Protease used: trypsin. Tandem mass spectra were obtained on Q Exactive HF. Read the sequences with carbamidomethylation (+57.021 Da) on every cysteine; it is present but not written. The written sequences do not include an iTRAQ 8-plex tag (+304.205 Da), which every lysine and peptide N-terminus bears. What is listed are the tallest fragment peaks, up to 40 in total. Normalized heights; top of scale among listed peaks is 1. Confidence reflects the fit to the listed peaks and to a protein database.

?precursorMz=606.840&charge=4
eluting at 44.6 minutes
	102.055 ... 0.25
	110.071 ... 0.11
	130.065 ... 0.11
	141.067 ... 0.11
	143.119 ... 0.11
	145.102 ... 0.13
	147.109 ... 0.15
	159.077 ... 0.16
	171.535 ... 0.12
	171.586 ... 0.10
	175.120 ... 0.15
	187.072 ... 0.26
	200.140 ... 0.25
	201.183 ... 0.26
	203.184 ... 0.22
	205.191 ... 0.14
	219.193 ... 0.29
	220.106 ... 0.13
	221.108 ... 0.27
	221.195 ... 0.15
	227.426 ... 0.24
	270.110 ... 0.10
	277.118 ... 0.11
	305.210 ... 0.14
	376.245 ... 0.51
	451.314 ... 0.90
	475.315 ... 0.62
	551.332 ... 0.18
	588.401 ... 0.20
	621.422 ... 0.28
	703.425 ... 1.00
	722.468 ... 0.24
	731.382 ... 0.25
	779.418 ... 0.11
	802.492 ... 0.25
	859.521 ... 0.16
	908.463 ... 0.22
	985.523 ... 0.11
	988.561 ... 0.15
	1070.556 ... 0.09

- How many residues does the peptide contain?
  The peptide has 19 residues.

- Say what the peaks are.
  451.314 y1 +K; 621.422 y3 +GI; 722.468 y4 +T; 376.245 b1 +A; 475.315 b2 +V; 588.401 b3 +L; 703.425 b4 +D; 802.492 b5 +V; 859.521 b6 +G; 988.561 b7 +E; 141.067 int. GT-H2O; 159.077 int. GT; 187.072 int. GE; 102.055 Imm-E; 305.210 cleaved tag

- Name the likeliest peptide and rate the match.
  AVLDVGEEGTEGAAVTGIK (99%)

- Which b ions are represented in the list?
  b1, b2, b3, b4, b5, b6 and b7.

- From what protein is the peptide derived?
  Serpin domain-containing protein (LOC102174291, A0A452E6A2), residues 358 to 376 (not unique: other genes encoding it, 2).

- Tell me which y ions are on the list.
  y1, y3 and y4.

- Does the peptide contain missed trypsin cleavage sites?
  No missed cleavages.